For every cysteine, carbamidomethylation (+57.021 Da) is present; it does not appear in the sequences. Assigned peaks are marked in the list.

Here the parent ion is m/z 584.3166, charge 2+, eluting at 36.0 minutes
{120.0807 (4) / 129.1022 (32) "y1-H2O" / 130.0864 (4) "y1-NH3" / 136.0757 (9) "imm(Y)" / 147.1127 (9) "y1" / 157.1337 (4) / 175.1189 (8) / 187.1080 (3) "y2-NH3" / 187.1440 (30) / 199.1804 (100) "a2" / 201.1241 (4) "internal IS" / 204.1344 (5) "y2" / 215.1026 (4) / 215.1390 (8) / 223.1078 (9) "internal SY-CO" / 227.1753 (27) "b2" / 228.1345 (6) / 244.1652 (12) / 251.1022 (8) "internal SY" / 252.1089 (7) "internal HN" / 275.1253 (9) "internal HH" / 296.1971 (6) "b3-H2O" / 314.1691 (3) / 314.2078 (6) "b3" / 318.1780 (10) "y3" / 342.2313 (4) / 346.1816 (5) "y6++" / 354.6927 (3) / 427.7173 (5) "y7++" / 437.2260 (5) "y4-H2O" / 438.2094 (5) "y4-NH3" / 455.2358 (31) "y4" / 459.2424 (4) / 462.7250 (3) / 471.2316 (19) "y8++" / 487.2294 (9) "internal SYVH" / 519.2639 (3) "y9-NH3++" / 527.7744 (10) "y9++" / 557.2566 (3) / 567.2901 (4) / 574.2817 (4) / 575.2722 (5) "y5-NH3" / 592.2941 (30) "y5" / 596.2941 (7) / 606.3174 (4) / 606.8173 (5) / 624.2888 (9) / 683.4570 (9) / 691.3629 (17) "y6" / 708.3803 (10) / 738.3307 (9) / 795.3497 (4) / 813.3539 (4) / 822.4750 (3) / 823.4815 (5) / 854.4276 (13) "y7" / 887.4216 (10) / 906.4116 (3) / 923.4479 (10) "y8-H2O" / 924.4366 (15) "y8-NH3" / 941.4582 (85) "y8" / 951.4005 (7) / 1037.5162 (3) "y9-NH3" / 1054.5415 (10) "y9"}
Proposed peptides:
1) IISYVHHNGK [0.99]
Modifications: none
Formula: C53H82N16O14
Calculated monoisotopic mass: 1166.6196 Da
Intensity explained: 73%
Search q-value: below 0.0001
From protein: Elongation factor Ts (tsf, H9UB54)
Neutral mass: 1166.619 Da
Termini: one end was not made by the enzyme
Stretches of unproven order: none

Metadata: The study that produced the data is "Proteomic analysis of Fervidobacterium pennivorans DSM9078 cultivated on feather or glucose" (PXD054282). The sample was obtained from Fervidobacterium pennivorans DSM 9078. Recorded for this sample: strain: DSM 9078; genome: CP003260. Protein digestion was performed with trypsin. The instrument in this experiment was Orbitrap Exploris 480.